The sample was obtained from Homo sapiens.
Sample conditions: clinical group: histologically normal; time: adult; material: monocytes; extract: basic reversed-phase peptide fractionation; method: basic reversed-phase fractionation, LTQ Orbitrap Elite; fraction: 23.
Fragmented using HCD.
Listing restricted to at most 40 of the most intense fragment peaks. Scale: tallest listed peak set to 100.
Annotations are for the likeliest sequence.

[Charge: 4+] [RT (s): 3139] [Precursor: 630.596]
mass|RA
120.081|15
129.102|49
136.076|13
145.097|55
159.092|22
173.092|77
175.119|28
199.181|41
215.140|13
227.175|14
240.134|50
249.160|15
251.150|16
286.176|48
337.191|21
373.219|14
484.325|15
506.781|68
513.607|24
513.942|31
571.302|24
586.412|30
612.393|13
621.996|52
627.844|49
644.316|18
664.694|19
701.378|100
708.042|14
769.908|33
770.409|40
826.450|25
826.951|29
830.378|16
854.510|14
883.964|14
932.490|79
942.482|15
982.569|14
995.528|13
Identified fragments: y1 at 175.119, y3 at 373.219, y6++ at 337.191, y9++ at 506.781, y10++ at 571.302, y11++ at 627.844, y12++ at 701.378, y13++ at 769.908, y13+++ at 513.607, y14++ at 826.450, y15++ at 883.964, y16++ at 932.490, y16+++ at 621.996, y17+++ at 664.694, b2 at 173.092, b3 at 286.176, y9-NH3 at 995.528, a2 at 145.097, internal LI-CO at 199.181, internal LI at 227.175, internal IH at 251.150, immonium F at 120.081, y13+++ isotope at 513.942, y13++ isotope at 770.409, y14++ isotope at 826.951
Likeliest peptide: TALIEKPDIHFLEPLESGRPTR
How sure: secure
Other candidates: none in contention
Elemental formula: C113H183N31O34
Order not shown by the fragments: T1-A2, I4-E5, P14-E16, S17-R19, P20-T21